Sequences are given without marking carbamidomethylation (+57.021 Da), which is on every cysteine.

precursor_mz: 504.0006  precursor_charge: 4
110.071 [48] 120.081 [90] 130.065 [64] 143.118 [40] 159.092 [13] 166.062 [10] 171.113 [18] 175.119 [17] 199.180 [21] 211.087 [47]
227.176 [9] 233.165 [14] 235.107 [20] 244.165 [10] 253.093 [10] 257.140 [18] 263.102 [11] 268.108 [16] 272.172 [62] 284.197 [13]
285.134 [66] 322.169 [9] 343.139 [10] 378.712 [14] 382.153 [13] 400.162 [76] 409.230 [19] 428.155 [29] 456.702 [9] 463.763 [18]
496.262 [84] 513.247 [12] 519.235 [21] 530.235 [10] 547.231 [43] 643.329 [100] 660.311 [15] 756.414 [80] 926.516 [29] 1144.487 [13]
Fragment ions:
- 643.329: y5+
- 120.081: F immonium
- 496.262: y4+
- 756.414: y6+
- 400.162: b3+
- 285.134: b2+
- 272.172: y2+
- 110.071: H immonium
- 547.231: b4+
- 143.118: internal LG-CO
- 926.516: y8+
- 428.155: internal GDS[Dehydrated]W
- 199.180: internal IL-CO
- 519.235: a4+
- 235.107: internal FS
- 409.230: y3+
- 257.140: a2+
- 171.113: internal LG
- 463.763: y8++
- 175.119: y1+
- 660.311: b5+
- 378.712: y6++
- 1144.487: b10+
- 284.197: internal GIL
- 382.153: b3-H2O+
- 159.092: W immonium
- 513.247: internal HDFL
- 263.102: internal DF
- 253.093: internal HD
- 322.169: y5++
- 227.176: internal IL
Rank 1: FHDFLGDS[Dehydrated]WGILFSHPR
Certainty: tentative, 50%
Alternative assignments: FHDFLGD[Dehydrated]SWGILFSHPR (speculative, 35%)
Protein: Peroxiredoxin-6 (PRDX6, P30041)
Position in protein: 25-41
Observed mass: 2011.973 Da

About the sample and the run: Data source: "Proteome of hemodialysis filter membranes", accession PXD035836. Sample origin: Homo sapiens. The sample: material: hemodialysis membrane eluate; clinical group: end stage renal disease; treatment: hemodialysis; extract: chaotropic buffer elution; time: day 9; method: Orbitrap Exploris 480 with FAIMS. enzyme=trypsin. Precursor fragmentation: HCD.